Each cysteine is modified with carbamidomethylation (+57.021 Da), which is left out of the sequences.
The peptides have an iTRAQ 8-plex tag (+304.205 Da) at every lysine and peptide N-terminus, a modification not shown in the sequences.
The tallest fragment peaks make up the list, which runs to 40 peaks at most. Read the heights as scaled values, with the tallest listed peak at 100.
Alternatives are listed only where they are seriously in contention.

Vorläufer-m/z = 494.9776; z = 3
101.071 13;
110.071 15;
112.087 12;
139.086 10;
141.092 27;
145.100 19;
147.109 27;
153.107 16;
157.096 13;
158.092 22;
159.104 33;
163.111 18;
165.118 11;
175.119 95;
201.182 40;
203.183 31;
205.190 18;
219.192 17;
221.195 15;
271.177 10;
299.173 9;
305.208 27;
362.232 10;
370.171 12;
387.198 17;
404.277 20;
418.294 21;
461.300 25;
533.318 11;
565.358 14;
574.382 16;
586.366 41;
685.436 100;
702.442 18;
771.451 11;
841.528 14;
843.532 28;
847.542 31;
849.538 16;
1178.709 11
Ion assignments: [(112.087, "imm R-NH3"), (158.092, "y1-NH3"), (175.119, "y1"), (305.208, "cleaved tag"), (370.171, "y3-NH3"), (387.198, "y3"), (418.294, "b1"), (533.318, "y6 2+"), (565.358, "b2")]
Sequence: IFVKPDR
Estimated confidence: probable, 90%
Formula: C55[13C]14H115N17[15N]2O16
Explained intensity: 25%
Bond coverage: 4 of 6
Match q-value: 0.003
Observed mass: 1481.911 Da
Residues whose order the peaks leave open: V3-K4, P5-D6

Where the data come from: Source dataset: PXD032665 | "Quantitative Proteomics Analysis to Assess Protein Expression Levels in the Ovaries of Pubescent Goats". Organism of origin: Capra hircus. Recorded for this sample: strain: Anhui white goat; material: ovary; itraq mix: prepubertal and pubertal ovaries. Digestion of the proteins employed trypsin. The spectra were recorded on Q Exactive HF.